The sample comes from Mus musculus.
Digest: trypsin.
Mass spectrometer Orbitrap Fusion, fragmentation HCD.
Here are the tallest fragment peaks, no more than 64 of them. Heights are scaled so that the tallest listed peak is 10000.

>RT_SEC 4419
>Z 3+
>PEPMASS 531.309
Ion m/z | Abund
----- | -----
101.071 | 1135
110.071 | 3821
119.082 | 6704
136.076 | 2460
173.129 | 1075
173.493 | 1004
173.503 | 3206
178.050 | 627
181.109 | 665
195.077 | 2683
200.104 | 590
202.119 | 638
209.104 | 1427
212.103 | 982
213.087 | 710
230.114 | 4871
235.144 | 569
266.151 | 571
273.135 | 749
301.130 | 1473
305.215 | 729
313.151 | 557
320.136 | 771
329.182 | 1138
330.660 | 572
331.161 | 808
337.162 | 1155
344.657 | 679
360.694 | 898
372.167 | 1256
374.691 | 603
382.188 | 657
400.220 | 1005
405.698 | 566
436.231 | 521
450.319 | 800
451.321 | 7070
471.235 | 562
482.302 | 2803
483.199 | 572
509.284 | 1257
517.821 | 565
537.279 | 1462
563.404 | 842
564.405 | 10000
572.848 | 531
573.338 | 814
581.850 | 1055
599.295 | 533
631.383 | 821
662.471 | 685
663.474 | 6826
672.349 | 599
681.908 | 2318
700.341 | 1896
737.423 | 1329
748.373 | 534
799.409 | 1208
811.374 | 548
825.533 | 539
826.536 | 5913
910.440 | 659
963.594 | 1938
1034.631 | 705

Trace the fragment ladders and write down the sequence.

Given a precursor m/z of 531.309 and a charge of 3+, the neutral mass equals 1590.905 Da.

Series: y; read from: C-terminus; start: water plus a proton (19.018):
y1 451.321: +432.303 = K(+304.21)
y2 564.405: +113.084 = L/I
y3 663.474: +99.069 = V
y4 826.536: +163.062 = Y
y5 963.594: +137.058 = H
y6 1034.631: +71.037 = A
Final y -> MH+: 557.28 = an unassigned stretch

Reading from the N-terminal end, the b series starts at a proton (1.007):
b2 230.114: +229.107 = a gap, perhaps Q + T
b3 331.161: +101.047 = T

From b 331.161, y 1034.631 and the neutral mass: 227.13 = a gap, perhaps A + R, or L/I + N, or Q + V

Together the steps give <gap 229.107>T<gap 227.13>AHYVLK(tmtpro), with each open stretch written as its mass. Any L could be I.

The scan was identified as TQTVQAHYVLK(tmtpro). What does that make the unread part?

TQ weighs 229.106, for the gap of 229.107.
VQ weighs 227.127, for the gap of 227.13.
Its calculated mass is 1590.905 Da, and the precursor gives 1590.905.

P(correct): 99%
Peak identities:
564.405 y2
451.321 y1
663.474 y3
826.536 y4
230.114 b2
110.071 imm H
482.302 y5++
136.076 imm Y
681.908 y9++
963.594 y5
301.130 int. HY
209.104 int. AH
737.423 y10-NH3++
372.167 int. AHY
337.162 int. QAH
329.182 int. QTV
101.071 imm Q
581.850 y7++
400.220 int. TVQA
212.103 b2-H2O
631.383 y8++
573.338 y7-NH3++
331.161 b3
273.135 int. HY-CO
305.215 intact tag
213.087 b2-NH3
1034.631 y6
181.109 int. AH-CO
202.119 a2
374.691 b7-H2O++
200.104 int. QA
517.821 y6++
471.235 int. AHYV
313.151 b3-H2O
748.373 b7-H2O
436.231 int. VQAH